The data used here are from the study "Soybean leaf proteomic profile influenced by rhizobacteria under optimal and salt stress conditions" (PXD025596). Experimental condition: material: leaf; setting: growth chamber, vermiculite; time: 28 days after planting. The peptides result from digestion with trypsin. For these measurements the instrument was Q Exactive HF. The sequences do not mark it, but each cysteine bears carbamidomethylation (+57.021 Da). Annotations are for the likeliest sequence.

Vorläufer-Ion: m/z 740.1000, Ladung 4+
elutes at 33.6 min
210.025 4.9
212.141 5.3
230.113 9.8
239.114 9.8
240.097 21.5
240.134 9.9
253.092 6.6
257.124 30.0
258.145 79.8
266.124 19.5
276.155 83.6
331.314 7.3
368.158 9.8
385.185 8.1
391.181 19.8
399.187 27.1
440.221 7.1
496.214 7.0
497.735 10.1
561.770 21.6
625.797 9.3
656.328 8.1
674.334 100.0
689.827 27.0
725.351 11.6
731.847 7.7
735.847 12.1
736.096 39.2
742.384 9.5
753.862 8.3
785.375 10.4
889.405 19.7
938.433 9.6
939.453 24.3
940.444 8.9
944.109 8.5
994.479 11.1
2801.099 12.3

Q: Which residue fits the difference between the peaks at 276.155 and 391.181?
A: Spacing 115.026 -> aspartate (D), residue mass 115.027.

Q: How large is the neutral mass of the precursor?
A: 2956.371 Da, from (m/z − 1.00728) × 4.

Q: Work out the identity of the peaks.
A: 276.16 y2 | 391.18 y3 | 674.33 y6 | 939.45 y8 | 742.38 b6 | 440.22 b7++ | 994.48 b8 | 497.74 b8++ | 561.77 b9++ | 625.80 b10++ | 689.83 b11++ | 753.86 b12++ | 258.15 y2-H2O | 656.33 y6-H2O | 785.38 y7-NH3 | 212.14 b2-H2O | 725.35 b6-NH3 | 735.85 p-NH3++++ | 230.11 int TQ | 253.09 int HD | 257.12 int QQ | 266.12 int QH | 385.19 int QQQ | 399.19 int PSVD | 736.10 p-NH3++++ isotope

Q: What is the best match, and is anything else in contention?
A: KTQQQQHDQQQQQQQQHQPSVDEK [secure]

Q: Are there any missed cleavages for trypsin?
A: Count: 1. Location: after K1.

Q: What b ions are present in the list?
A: b6, b7, b8, b9, b10, b11 and b12.